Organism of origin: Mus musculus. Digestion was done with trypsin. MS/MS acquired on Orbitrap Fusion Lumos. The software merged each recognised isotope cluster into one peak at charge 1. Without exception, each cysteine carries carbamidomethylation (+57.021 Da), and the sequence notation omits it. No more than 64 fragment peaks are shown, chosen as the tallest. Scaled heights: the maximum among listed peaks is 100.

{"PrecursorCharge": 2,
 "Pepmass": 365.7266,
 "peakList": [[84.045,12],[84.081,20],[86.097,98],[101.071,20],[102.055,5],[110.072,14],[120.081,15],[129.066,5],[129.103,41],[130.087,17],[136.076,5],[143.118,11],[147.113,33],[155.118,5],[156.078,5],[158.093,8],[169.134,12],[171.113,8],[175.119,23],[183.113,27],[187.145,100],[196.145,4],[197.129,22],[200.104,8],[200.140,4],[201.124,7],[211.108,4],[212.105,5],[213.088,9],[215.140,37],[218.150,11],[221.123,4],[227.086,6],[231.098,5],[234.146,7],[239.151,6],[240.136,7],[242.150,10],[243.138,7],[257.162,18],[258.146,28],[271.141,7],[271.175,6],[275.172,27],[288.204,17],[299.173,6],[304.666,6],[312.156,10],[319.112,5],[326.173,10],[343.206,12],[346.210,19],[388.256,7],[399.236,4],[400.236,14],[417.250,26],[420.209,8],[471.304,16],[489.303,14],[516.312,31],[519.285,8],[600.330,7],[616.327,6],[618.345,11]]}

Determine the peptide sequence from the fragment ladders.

With m/z 365.7266 and charge 2+, the precursor has a neutral mass of 729.439 Da.

y series (read from the C-terminus; start 19.018, water plus a proton):
y1 147.113: +128.095 = K
y2 218.150: +71.037 = A
y3 275.172: +57.022 = G
y4 346.210: +71.038 = A
y5 417.250: +71.040 = A
y6 516.312: +99.062 = V
Remaining mass between the last y ion and MH+: 214.13 = a gap (could be L/I + T, in either order)

These singly charged ions give only part of the sequence: <gap 214.13>VAAGAK.

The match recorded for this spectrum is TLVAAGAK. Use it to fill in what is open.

214.13 Da is TL, whose residues add up to 214.132.
The peptide's calculated mass is 729.438 Da.

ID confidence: very high, 99%
Labelled peaks: {"84.081": "immonium K-NH3", "86.097": "immonium L/I", "101.071": "int AG-CO", "129.066": "int AG", "129.103": "y1-H2O", "130.087": "y1-NH3", "143.118": "int VA-CO", "147.113": "y1", "171.113": "int VA", "187.145": "a2", "197.129": "b2-H2O", "200.104": "int AAG", "200.140": "y2-H2O", "201.124": "y2-NH3", "215.140": "b2", "218.150": "y2", "242.150": "int VAA", "257.162": "y3-H2O", "258.146": "y3-NH3", "271.141": "int AAGA", "275.172": "y3", "299.173": "int VAAG", "346.210": "y4", "417.250": "y5", "516.312": "y6"}